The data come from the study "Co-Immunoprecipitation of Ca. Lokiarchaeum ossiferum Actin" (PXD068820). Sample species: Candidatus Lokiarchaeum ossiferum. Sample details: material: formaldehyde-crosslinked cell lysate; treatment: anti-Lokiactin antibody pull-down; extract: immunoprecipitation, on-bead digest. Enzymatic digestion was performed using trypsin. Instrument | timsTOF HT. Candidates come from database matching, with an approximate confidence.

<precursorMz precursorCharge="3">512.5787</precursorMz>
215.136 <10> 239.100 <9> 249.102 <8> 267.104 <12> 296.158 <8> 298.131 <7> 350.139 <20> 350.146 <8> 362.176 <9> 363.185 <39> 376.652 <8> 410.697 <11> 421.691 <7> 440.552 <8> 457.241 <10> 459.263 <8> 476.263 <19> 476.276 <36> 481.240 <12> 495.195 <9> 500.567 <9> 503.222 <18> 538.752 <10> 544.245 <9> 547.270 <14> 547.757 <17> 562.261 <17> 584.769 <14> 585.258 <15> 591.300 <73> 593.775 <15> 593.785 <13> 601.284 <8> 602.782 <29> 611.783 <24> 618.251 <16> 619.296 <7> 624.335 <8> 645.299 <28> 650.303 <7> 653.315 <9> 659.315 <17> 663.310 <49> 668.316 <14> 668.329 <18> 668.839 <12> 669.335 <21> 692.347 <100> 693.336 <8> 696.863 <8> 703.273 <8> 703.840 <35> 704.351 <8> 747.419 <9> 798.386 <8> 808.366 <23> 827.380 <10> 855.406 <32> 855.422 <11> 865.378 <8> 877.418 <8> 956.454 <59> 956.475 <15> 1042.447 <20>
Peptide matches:
1) EALEHTYTDLSEK (99%)
Bond coverage: 10 of 12 | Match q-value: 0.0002 | Protein match: Glutamyl-tRNA(Gln) amidotransferase subunit E (gatE, A0ABY6HRA0) | Order not shown by the fragments: S11-K13
Assignments: y6 at 692.347 | y5 at 591.300 | y8 at 956.454 | b6-H2O at 663.310 | y3 at 363.185 | y4 at 476.276 | y12^2+ at 703.840 | y7 at 855.406 | y10-H2O^2+ at 602.782 | y10^2+ at 611.783 | b9-H2O at 1042.447 | int(HTYT) at 503.222 | y11^2+ at 668.329 | b5-H2O at 562.261 | y11-H2O^2+ at 659.315 | y9^2+ at 547.270 | int(LEHT) at 481.240 | y9-NH3^2+ at 538.752 | y5^2+ at 296.158